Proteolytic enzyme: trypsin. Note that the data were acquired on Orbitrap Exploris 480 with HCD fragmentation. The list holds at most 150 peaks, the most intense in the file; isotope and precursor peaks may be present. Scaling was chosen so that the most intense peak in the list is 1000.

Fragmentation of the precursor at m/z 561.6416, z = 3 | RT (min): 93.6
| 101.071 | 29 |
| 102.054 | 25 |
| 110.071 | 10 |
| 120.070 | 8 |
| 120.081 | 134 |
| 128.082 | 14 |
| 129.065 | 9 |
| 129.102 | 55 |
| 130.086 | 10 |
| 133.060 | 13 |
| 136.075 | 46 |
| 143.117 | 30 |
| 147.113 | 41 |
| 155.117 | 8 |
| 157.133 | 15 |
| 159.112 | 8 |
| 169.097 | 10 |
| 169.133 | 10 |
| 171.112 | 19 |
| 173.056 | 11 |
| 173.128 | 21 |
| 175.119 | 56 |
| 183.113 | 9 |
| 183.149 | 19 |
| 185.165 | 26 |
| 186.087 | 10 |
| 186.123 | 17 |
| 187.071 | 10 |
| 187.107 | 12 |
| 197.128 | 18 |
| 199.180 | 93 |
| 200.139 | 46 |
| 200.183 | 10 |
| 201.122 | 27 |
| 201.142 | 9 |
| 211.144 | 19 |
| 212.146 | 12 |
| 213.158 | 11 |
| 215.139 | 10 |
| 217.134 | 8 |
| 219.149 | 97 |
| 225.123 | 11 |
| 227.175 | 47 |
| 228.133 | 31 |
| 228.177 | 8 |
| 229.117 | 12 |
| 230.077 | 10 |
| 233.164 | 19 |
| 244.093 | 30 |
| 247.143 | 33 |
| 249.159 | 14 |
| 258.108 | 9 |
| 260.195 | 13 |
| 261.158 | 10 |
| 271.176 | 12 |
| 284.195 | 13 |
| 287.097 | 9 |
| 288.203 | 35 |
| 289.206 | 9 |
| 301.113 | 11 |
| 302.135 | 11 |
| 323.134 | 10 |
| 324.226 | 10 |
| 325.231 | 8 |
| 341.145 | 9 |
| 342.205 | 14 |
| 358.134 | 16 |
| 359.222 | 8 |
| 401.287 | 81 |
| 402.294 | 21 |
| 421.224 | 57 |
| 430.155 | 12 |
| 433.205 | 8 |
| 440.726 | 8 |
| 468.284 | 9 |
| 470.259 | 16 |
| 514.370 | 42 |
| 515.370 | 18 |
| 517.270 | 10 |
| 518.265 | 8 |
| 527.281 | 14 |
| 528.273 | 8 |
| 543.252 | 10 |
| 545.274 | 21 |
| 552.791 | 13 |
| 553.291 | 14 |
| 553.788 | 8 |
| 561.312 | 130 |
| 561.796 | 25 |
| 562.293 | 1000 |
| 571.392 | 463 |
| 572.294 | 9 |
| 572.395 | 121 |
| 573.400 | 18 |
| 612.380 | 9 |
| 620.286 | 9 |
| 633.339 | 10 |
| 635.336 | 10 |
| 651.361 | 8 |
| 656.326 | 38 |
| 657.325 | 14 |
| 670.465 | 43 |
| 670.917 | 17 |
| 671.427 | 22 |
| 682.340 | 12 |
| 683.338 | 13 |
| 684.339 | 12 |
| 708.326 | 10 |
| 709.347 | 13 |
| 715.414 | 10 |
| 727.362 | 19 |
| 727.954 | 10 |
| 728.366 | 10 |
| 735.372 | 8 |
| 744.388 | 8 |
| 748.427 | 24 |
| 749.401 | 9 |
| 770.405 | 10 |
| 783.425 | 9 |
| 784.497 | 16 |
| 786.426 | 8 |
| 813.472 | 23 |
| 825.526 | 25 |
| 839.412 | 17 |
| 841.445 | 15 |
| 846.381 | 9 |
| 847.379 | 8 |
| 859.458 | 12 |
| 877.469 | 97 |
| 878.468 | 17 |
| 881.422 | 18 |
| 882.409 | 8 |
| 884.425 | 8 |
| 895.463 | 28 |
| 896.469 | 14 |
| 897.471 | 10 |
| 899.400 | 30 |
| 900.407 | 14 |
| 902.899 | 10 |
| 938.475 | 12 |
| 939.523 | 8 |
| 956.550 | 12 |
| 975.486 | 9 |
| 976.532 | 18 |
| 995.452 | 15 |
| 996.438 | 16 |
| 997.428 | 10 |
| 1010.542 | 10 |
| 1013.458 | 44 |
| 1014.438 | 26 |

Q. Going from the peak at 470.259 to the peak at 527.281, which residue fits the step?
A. They sit 57.022 apart, and that matches glycine (G) (residue mass 57.021).

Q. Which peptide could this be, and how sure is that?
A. LLDQGEAGDNVGLLLR
Probability correct: 0.99

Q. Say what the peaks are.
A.
175.119 → y1
288.203 → y2
401.287 → y3
514.370 → y4
571.392 → y5
670.465 → y6
784.497 → y7
956.550 → y9
227.175 → b2
342.205 → b3
470.259 → b4
527.281 → b5
656.326 → b6
727.362 → b7
899.400 → b9
1013.458 → b10
271.176 → y2-NH3
939.523 → y9-NH3
709.347 → b7-H2O
995.452 → b10-H2O
996.438 → b10-NH3
199.180 → a2
244.093 → int AGD
258.108 → int GEA
284.195 → int GLL
287.097 → int GDN
301.113 → int DQG
358.134 → int AGDN
430.155 → int DQGE
101.071 → Imm-Q
102.054 → Imm-E
200.183 → a2 iso1
228.177 → b2 iso1
289.206 → y2 iso1
402.294 → y3 iso1
515.370 → y4 iso1
572.395 → y5 iso1
573.400 → y5 iso2
657.325 → b6 iso1
728.366 → b7 iso1
900.407 → b9 iso1

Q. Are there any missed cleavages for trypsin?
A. Zero.

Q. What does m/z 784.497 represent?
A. Ion: y7. m/z: 784.497. Corresponds to the last 7 residues (NVGLLLR), charge 1+.

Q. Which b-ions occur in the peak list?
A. b2, b3, b4, b5, b6, b7, b9 and b10.

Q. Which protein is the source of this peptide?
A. Elongation factor Tu (tuf, Q8A463, Bacteroides thetaiotaomicron), residues 265 to 280 (other genes whose proteins hold it: 3).